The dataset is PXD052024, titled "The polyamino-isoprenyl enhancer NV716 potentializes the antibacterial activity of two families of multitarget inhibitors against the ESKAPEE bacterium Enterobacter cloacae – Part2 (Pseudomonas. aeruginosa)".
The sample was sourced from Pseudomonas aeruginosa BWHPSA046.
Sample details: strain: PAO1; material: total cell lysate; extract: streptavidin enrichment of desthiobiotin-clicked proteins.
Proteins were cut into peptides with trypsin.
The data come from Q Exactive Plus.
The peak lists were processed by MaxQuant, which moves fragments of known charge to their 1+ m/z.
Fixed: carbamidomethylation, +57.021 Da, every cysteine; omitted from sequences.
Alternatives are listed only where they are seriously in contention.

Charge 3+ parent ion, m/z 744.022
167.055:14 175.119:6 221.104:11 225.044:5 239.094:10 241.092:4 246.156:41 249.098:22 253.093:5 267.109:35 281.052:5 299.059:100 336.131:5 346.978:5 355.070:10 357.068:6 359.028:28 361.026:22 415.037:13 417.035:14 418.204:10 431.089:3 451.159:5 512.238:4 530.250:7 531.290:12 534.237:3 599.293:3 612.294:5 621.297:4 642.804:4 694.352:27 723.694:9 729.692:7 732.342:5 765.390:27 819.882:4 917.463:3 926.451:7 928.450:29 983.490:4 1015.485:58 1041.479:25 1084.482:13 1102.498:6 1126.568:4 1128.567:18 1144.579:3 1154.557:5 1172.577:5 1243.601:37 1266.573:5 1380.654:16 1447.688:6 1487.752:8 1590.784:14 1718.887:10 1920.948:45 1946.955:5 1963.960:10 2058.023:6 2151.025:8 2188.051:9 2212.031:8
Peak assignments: none made
Top candidate: none found